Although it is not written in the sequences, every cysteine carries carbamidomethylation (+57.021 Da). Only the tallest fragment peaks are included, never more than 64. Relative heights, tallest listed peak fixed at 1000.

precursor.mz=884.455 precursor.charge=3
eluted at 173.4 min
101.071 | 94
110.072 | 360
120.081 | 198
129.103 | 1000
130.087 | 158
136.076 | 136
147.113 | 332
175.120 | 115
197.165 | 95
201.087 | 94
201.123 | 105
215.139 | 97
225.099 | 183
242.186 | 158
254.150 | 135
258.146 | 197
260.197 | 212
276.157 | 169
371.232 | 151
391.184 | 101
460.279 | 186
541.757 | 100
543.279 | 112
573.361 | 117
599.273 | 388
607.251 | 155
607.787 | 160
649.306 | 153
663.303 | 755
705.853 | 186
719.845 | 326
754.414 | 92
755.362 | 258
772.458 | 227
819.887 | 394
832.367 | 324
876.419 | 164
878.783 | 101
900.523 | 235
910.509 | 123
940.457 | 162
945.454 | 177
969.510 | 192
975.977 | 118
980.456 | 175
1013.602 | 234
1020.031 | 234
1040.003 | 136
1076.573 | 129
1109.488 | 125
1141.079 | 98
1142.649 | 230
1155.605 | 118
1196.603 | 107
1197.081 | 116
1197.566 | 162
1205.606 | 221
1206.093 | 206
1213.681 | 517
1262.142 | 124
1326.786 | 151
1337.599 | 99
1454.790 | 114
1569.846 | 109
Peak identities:
101.071	immonium Q
110.072	immonium H
129.103	y1-H2O
130.087	y1-NH3
147.113	y1
201.087	int(AE)
242.186	b2
260.197	y2
371.232	b3
460.279	y4
541.757	b10 2+
543.279	b5
573.361	y5
599.273	b11 2+
663.303	b12 2+
719.845	b13 2+
755.362	b14 2+
772.458	y7
819.887	b15 2+
832.367	b8
876.419	b16 2+
878.783	prec-NH3 3+
900.523	y8
910.509	y16 2+
940.457	b17 2+
945.454	b9
975.977	b18 2+
1013.602	y9
1040.003	b19 2+
1141.079	y21 2+
1142.649	y10
1196.603	b22 2+
1197.081	y22-NH3 2+
1205.606	y22 2+
1213.681	y11
1262.142	y23 2+
1326.786	y12
1569.846	y14
Ranked matches:
1) KLEGDSSDLHDQIAELQAQIAELK: 0.99
Mods: none
Elemental formula: C113H187N31O42
Monoisotopic mass: 2650.3450 Da
Share of listed intensity explained: 70%
Protein: Myosin-9 (MYH9, P14105)
Location: 1052-1075
Protein's organism: Gallus gallus
Order not shown by the fragments: G4-D5, S6-D8, A21-E22

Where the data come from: The sample: organism: Gallus gallus; fraction: high-pH fraction 7. The peptides come from proteins digested with trypsin. MS/MS on Q Exactive, fragmentation by HCD.